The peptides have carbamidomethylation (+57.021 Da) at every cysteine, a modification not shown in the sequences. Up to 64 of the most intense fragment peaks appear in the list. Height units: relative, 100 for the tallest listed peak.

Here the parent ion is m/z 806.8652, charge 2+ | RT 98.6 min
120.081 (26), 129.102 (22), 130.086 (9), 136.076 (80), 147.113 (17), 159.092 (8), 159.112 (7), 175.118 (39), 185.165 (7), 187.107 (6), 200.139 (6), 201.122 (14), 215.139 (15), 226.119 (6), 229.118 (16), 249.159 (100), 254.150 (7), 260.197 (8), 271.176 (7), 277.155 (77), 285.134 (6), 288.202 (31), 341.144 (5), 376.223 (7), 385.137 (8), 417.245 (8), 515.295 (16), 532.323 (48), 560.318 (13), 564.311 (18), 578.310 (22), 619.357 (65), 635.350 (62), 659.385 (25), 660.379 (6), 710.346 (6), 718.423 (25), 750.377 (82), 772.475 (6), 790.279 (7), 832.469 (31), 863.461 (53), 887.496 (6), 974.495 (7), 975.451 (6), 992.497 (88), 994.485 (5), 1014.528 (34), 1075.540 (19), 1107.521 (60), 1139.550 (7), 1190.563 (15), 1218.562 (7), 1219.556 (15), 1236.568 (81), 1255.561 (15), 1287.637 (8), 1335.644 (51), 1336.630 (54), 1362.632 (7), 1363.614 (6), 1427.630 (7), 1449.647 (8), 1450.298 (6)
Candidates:
#1 VSGDDM[Oxidation]EIDAFELR	0.99
Chemical formula: C67H105N17O27S
Theoretical neutral mass: 1611.7087 Da
Mass error: +4.5 ppm
Share of listed intensity explained: 32%
Backbone bonds with an ion: 9 of 13
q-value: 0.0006
Protein match: CAPNN (MEDL_14116, A0A8S3QR75)
Position in protein: 495-508
Organism: Mytilus edulis
Precursor neutral mass: 1611.716 Da
Assignments: {"y1": 175.118, "y2": 288.202, "y3": 417.245, "y4": 564.311, "y5": 635.350, "y6": 750.377, "y7": 863.461, "y8": 992.497, "b2": 187.107, "y2-NH3": 271.176, "y8-H2O": 974.495, "y9-CH4SO": 1075.540, "y10-CH4SO": 1190.563, "y13-CH4SO": 1449.647, "b3-H2O": 226.119, "b4-H2O": 341.144, "a2": 159.112, "immonium F": 120.081}

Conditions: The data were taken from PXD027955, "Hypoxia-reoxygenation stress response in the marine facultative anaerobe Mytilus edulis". Material from Mytilus edulis was analysed. Proteins were digested with trypsin. Which instrument? Q Exactive.